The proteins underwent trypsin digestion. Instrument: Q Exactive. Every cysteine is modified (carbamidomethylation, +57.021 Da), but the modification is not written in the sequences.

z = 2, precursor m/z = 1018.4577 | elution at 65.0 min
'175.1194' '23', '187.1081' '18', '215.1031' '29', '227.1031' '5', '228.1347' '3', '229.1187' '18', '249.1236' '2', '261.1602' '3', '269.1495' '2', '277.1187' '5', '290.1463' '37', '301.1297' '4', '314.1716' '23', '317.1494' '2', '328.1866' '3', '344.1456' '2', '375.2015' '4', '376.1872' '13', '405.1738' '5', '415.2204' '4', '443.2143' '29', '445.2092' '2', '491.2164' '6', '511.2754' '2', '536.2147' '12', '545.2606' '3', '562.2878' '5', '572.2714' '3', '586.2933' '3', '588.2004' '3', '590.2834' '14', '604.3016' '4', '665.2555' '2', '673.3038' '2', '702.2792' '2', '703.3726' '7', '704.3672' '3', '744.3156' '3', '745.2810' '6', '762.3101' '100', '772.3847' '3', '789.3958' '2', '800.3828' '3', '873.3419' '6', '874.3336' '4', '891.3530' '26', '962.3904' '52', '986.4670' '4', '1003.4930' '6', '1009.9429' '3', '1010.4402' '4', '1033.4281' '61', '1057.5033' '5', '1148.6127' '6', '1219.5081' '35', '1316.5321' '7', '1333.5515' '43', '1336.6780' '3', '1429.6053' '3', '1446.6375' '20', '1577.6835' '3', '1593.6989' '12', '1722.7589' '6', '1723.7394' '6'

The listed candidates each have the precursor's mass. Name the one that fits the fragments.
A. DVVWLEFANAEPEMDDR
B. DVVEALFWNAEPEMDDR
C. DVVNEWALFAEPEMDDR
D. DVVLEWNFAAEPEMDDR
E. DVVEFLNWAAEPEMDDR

E. How many b and y ions does each candidate match? 11 for A, 13 for B, 11 for C, 13 for D and 20 for E.

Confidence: 99%
Peak labels: 175.1194 y1, 187.1081 a2, 215.1031 b2, 227.1031 internal-EP, 228.1347 internal-LN, 229.1187 internal-VE, 249.1236 internal-EF-CO, 261.1602 internal-FL, 277.1187 internal-EF, 290.1463 y2, 301.1297 internal-NW, 314.1716 b3, 328.1866 internal-VVE, 375.2015 internal-FLN, 376.1872 internal-VEF, 405.1738 y3, 415.2204 a4, 443.2143 b4, 536.2147 y4, 562.2878 a5, 572.2714 b5-H2O, 588.2004 internal-PEMDD, 590.2834 b5, 665.2555 y5, 703.3726 b6, 745.2810 y6-NH3, 762.3101 y6, 800.3828 b7-NH3, 873.3419 y7-H2O, 874.3336 y7-NH3, 891.3530 y7, 962.3904 y8, 986.4670 b8-NH3, 1003.4930 b8, 1009.9429 precursor-NH3 2+, 1010.4402 precursor-NH3 2+ iso1, 1033.4281 y9, 1057.5033 b9-NH3, 1219.5081 y10, 1316.5321 y11-NH3, 1333.5515 y11, 1429.6053 y12-NH3, 1446.6375 y12, 1593.6989 y13, 1722.7589 y14